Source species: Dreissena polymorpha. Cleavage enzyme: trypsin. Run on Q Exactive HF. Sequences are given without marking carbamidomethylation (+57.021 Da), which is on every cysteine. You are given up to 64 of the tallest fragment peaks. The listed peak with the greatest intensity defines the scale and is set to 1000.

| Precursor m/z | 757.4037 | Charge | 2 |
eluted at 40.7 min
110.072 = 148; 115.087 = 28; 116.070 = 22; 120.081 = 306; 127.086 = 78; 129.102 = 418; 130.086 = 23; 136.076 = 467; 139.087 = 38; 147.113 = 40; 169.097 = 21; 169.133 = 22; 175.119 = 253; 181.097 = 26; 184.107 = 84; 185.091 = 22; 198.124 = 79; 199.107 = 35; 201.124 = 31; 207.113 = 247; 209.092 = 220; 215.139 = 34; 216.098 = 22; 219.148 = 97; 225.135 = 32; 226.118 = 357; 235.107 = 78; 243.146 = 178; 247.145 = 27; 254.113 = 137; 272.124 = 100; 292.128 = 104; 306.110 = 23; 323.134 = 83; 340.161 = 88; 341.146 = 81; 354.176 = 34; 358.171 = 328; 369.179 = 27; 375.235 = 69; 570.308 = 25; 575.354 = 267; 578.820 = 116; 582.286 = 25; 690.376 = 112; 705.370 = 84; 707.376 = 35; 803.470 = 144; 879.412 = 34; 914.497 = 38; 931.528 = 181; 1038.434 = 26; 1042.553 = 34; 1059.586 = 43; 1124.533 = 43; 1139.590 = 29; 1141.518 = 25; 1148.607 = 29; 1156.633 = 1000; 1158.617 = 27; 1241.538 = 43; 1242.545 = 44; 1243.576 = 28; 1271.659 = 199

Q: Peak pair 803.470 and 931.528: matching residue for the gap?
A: Gap 128.058: glutamine (Q), residue mass 128.059.

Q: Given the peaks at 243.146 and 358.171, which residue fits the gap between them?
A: They sit 115.025 apart, and that matches aspartate (D) (residue mass 115.027).

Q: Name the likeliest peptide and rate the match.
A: NKDPQQLDSLSIR (confidence 99%)

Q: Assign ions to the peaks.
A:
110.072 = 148 ?; 115.087 = 28 ?; 116.070 = 22 ?; 120.081 = 306 ?; 127.086 = 78 ?; 129.102 = 418 ?; 130.086 = 23 ?; 136.076 = 467 ?; 139.087 = 38 ?; 147.113 = 40 ?; 169.097 = 21 ?; 169.133 = 22 ?; 175.119 = 253 y1; 181.097 = 26 ?; 184.107 = 84 ?; 185.091 = 22 ?; 198.124 = 79 ?; 199.107 = 35 ?; 201.124 = 31 internal-SL; 207.113 = 247 ?; 209.092 = 220 ?; 215.139 = 34 ?; 216.098 = 22 ?; 219.148 = 97 ?; 225.135 = 32 b2-H2O; 226.118 = 357 b2-NH3; 235.107 = 78 ?; 243.146 = 178 b2; 247.145 = 27 ?; 254.113 = 137 ?; 272.124 = 100 ?; 292.128 = 104 ?; 306.110 = 23 ?; 323.134 = 83 ?; 340.161 = 88 b3-H2O; 341.146 = 81 b3-NH3; 354.176 = 34 internal-PQQ; 358.171 = 328 b3; 369.179 = 27 ?; 375.235 = 69 y3; 570.308 = 25 y10-NH3^2; 575.354 = 267 y5; 578.820 = 116 y10^2; 582.286 = 25 internal-PQQLD; 690.376 = 112 y6; 705.370 = 84 ?; 707.376 = 35 ?; 803.470 = 144 y7; 879.412 = 34 ?; 914.497 = 38 y8-NH3; 931.528 = 181 y8; 1038.434 = 26 ?; 1042.553 = 34 y9-NH3; 1059.586 = 43 y9; 1124.533 = 43 ?; 1139.590 = 29 b10; 1141.518 = 25 ?; 1148.607 = 29 ?; 1156.633 = 1000 y10; 1158.617 = 27 ?; 1241.538 = 43 ?; 1242.545 = 44 ?; 1243.576 = 28 ?; 1271.659 = 199 y11

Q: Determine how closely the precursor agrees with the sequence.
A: Referenced to the computed m/z of 757.4021, the error is +2.1 ppm.